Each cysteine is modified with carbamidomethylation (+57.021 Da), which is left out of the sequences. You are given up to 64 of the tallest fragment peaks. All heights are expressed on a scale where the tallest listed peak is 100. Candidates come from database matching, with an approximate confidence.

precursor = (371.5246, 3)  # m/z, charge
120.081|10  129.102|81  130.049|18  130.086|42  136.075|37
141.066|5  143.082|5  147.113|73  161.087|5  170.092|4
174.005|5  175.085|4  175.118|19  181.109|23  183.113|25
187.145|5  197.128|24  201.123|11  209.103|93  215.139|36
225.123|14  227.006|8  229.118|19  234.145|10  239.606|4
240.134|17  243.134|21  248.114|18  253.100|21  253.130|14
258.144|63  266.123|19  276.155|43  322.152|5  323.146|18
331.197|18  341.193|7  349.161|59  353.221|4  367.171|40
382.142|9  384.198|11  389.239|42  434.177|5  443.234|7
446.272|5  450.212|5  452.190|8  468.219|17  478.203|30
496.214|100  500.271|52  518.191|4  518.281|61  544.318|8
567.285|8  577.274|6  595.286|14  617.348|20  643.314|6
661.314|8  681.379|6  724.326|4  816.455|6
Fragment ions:
  147.11 y(1)
  276.16 y(2)
  389.24 y(3)
  518.28 y(4)
  617.35 y(5)
  209.10 b(2)
  266.12 b(3)
  367.17 b(4)
  496.21 b(5)
  595.29 b(6)
  724.33 b(7)
  129.10 y(1)-H2O
  130.09 y(1)-NH3
  258.14 y(2)-H2O
  500.27 y(4)-H2O
  248.11 b(3)-H2O
  349.16 b(4)-H2O
  175.09 b(4)-H2O^2+
  478.20 b(5)-H2O
  239.61 b(5)-H2O^2+
  577.27 b(6)-H2O
  181.11 a(2)
  468.22 a(5)
  567.29 a(6)
  201.12 internal EV-CO
  215.14 internal EL-CO
  225.12 internal EL-H2O
  229.12 internal EV
  243.13 internal EL
Peptide call: HAGTEVELEK (prob. 0.99)
Calculated mass: 1111.5510 Da | Error: +0.9 ppm | Bond coverage: 8 of 9 | Stretches of unproven order: H1-A2

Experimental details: The sample analysed here came from Homo sapiens. Recorded for this sample: treatment: bait: KAT6A-P300 fusion. Peptides were produced with trypsin as the protease. Recorded with HCD fragmentation (instrument: Orbitrap Exploris 480).